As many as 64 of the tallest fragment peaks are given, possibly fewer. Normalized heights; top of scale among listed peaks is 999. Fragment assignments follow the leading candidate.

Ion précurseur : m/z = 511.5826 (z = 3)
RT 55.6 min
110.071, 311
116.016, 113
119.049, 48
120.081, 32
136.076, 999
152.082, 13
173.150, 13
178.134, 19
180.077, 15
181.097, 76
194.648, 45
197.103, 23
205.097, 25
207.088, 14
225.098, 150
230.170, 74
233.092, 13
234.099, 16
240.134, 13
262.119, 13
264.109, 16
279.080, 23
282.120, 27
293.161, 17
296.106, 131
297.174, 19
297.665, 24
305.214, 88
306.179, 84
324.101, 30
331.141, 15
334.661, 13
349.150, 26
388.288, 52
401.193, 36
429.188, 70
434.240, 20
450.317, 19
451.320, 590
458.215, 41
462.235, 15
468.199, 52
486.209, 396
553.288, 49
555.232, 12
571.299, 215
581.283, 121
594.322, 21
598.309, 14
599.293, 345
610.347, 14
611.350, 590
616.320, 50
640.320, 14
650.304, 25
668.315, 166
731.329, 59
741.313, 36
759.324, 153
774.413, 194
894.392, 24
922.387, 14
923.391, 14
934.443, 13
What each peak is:
| m/z | ion |
|---|---|
| 451.32 | y_1+ +K[TMTpro] |
| 611.35 | y_2+ +C[Carbamidomethyl] |
| 306.18 | y_2++ |
| 774.41 | y_3+ +Y |
| 934.44 | y_4+ +C[Carbamidomethyl] |
| 225.10 | b_2+ +HS |
| 282.12 | b_3+ +G |
| 429.19 | b_4+ +F |
| 486.21 | b_5+ +G |
| 599.29 | b_6+ +L |
| 759.32 | b_7+ +C[Carbamidomethyl] |
| 922.39 | b_8+ +Y |
| 594.32 | y_2-NH3+ |
| 297.67 | y_2-NH3++ |
| 207.09 | b_2-H2O+ |
| 264.11 | b_3-H2O+ |
| 468.20 | b_5-H2O+ |
| 581.28 | b_6-H2O+ |
| 741.31 | b_7-H2O+ |
| 197.10 | a_2+ |
| 401.19 | a_4+ |
| 458.22 | a_5+ |
| 571.30 | a_6+ |
| 731.33 | a_7+ |
| 894.39 | a_8+ |
| 205.10 | GF internal |
| 262.12 | GFG internal |
| 296.11 | C[Carbamidomethyl]Y-CO internal |
| 324.10 | C[Carbamidomethyl]Y internal |
| 331.14 | GLC[Carbamidomethyl] internal |
| 349.15 | SGFG internal |
| 110.07 | Imm-H |
| 120.08 | Imm-F |
| 136.08 | Imm-Y |
| 305.21 | intact tag |
| 923.39 | b_8+ 13C |
What it could be:
#1 HSGFGLC[Carbamidomethyl]YC[Carbamidomethyl]K[TMTpro] | confident
Mods: carbamidomethylation on C7, carbamidomethylation on C9 and a TMTpro tag on K10; Elemental formula: C61[13C]7H102N16[15N]2O18S2; Calculated mass: 1531.7236 Da; Explained intensity: 84%; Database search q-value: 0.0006; Species: Mus musculus

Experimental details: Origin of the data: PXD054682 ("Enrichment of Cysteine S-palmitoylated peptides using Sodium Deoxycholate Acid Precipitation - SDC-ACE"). Species in the dataset: Acyrthosiphon pisum and Mus musculus. Sample details: material: tissue membrane protein fraction (pooled TMT mix of six tissues); tmt channels: kidney, heart, brain, liver, brown adipose tissue, white adipose tissue (2 replicates each), tissue mixture; extract: SDC-ACE enriched de-palmitoylated peptides; method: TMTpro labelling, high pH RP fractionation, Orbitrap Exploris 480, HCD; fraction: high pH fraction 04. For digestion, trypsin was used. For these spectra the fragmentation method was HCD.